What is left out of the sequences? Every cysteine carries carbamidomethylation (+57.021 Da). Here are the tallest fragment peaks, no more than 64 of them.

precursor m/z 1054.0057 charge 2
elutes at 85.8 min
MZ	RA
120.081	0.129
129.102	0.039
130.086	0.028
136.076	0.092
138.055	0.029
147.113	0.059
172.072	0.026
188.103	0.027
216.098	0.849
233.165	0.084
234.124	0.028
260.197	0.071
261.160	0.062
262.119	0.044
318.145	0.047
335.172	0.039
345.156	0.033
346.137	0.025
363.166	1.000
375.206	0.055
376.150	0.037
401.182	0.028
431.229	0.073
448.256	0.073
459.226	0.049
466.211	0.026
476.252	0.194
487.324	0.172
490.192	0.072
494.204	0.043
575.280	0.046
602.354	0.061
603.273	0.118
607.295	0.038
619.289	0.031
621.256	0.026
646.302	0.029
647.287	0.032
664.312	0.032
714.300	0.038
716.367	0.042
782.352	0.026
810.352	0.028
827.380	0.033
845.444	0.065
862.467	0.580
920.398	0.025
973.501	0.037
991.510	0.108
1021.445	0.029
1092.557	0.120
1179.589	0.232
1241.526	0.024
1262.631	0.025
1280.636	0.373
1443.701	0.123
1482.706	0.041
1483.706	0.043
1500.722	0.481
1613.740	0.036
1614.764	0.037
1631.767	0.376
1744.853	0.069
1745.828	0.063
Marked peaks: 120.081 -> Imm-F, 129.102 -> y_1-H2O, 130.086 -> y_1-NH3, 136.076 -> Imm-Y, 147.113 -> y_1, 188.103 -> a_2, 216.098 -> b_2, 233.165 -> int. FI-CO, 234.124 -> int. NF-CO, 260.197 -> y_2, 261.160 -> int. FI, 262.119 -> int. NF, 335.172 -> a_3, 345.156 -> b_3-H2O, 346.137 -> b_3-NH3, 363.166 -> b_3, 375.206 -> int. NFI, 376.150 -> int. PYD, 448.256 -> a_4, 459.226 -> b_4-NH3, 476.252 -> b_4, 487.324 -> y_4, 490.192 -> int. PYDN, 602.354 -> y_5, 603.273 -> int. PYDNI, 607.295 -> b_5, 646.302 -> b_6-H2O, 647.287 -> b_6-NH3, 664.312 -> b_6, 810.352 -> b_7-NH3, 827.380 -> b_7, 845.444 -> y_7-NH3, 862.467 -> y_7, 973.501 -> y_8-H2O, 991.510 -> y_8, 1092.557 -> y_9, 1179.589 -> y_10, 1262.631 -> y_11-H2O, 1280.636 -> y_11, 1443.701 -> y_12, 1482.706 -> y_13-H2O, 1483.706 -> y_13-NH3, 1500.722 -> y_13, 1613.740 -> y_14-H2O, 1631.767 -> y_14, 1744.853 -> y_15
Suggested sequence: TNFIMGYTSTEPYDNILK
Posterior probability: 75%
Other candidates: something else [25%]

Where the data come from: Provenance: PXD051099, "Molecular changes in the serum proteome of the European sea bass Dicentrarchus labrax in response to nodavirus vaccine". This one is from Dicentrarchus labrax. Serum proteins run briefly into SDS-PAGE, excised as a single band, trypsin digested; peptides separated by reverse-phase nanoLC (Vanquish Neo) and analysed label-free on an Orbitrap Exploris 480. Sample conditions: material: blood serum. The digesting enzyme was trypsin. The instrument in this experiment was Orbitrap Exploris 480.